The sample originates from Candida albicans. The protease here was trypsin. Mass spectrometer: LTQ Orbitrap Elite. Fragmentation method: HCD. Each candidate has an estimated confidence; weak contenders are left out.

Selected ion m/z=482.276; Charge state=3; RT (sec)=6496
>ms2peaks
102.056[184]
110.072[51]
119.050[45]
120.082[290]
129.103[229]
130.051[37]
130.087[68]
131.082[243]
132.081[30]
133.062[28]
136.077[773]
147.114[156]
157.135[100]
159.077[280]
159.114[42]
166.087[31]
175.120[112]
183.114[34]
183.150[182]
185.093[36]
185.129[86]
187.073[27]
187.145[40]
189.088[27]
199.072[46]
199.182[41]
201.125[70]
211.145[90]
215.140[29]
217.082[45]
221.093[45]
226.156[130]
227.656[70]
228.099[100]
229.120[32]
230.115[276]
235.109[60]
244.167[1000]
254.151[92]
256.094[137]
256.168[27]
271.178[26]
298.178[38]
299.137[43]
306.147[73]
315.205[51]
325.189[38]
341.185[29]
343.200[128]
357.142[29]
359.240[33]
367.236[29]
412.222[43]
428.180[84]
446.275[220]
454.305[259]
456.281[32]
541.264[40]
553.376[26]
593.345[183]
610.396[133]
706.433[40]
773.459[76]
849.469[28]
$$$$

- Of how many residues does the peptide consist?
  Number of residues: 14.

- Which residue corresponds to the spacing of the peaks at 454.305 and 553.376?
  Gap 99.071: valine (V), residue mass 99.068.

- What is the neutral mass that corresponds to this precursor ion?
  Computed: 1443.806 Da. Method: (m/z − 1.00728) × 3.

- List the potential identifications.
  SAALLSEYGVPIPK (0.99)

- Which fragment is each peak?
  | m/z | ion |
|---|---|
| 102.056 | immonium E |
| 129.103 | y1-18 |
| 130.087 | y1-17 |
| 131.082 | a2 |
| 136.077 | immonium Y |
| 147.114 | y1 |
| 157.135 | internal AL-28 |
| 159.077 | b2 |
| 183.114 | internal LS-18 |
| 183.150 | internal PI-28 |
| 185.129 | internal AL |
| 189.088 | internal SE-28 |
| 199.072 | internal SE-18 |
| 201.125 | internal LS |
| 211.145 | internal PI |
| 217.082 | internal SE |
| 221.093 | internal YG |
| 226.156 | y2-18 |
| 227.656 | y4^2 |
| 230.115 | b3 |
| 244.167 | y2 |
| 254.151 | internal GVP |
| 256.168 | internal AAL |
| 315.205 | a4 |
| 325.189 | b4-18 |
| 343.200 | b4 |
| 367.236 | internal GVPI |
| 454.305 | y4 |
| 456.281 | b5 |
| 553.376 | y5 |
| 610.396 | y6 |
| 773.459 | y7 |

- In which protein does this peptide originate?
  Succinate--CoA ligase [ADP-forming] subunit beta, mitochondrial (LSC2, A0A1D8PTB5), residues 27 to 40.

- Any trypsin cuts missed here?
  No.